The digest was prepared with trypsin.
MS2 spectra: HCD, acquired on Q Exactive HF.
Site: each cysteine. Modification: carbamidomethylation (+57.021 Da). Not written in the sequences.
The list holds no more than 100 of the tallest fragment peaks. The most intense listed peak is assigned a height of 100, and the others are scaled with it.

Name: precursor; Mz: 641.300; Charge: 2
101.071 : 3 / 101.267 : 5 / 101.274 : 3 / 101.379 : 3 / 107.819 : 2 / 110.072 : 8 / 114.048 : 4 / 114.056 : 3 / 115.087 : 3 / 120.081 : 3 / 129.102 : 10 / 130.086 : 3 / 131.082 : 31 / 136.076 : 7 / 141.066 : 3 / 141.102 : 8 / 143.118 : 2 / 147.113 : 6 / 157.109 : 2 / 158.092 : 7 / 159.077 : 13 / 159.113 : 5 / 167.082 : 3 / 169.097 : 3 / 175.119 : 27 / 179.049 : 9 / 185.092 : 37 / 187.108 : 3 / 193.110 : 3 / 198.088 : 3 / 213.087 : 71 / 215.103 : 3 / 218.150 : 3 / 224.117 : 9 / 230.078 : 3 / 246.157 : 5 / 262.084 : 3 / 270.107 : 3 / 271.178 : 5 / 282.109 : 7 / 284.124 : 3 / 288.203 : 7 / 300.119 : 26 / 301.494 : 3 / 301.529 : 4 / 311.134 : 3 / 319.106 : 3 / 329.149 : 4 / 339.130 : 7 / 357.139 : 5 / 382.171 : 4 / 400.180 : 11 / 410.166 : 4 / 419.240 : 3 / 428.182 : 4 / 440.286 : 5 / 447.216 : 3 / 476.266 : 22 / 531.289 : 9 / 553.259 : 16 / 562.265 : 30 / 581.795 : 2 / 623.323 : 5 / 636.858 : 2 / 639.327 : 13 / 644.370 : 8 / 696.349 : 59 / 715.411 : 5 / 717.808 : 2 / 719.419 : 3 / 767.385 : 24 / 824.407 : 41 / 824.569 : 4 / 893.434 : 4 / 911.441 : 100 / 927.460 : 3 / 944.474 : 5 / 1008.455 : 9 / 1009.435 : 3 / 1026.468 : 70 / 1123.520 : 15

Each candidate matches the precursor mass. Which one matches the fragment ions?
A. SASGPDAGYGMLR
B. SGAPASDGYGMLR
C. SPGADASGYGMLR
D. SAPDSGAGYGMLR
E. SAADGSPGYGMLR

Candidate D: SAPDSGAGYGMLR.

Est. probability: 0.99
Annotated peaks: a2 = 131.082; imm Y = 136.076; b2-H2O = 141.066; AP-CO internal = 141.102; y1-H2O = 157.109; y1-NH3 = 158.092; b2 = 159.077; AP internal = 169.097; y1 = 175.119; PD-CO internal = 185.092; PD internal = 213.087; y2-NH3 = 271.178; PDS-H2O internal = 282.109; APD internal = 284.124; y2 = 288.203; PDS internal = 300.119; PDSG internal = 357.139; y3 = 419.240; y9-H2O²⁺ = 447.216; y4 = 476.266; y11-H2O²⁺ = 553.259; y11²⁺ = 562.265; y5 = 639.327; y6 = 696.349; y7 = 767.385; y8 = 824.407; y9-H2O = 893.434; y9 = 911.441; y10-H2O = 1008.455; y10-NH3 = 1009.435; y10 = 1026.468; y11 = 1123.520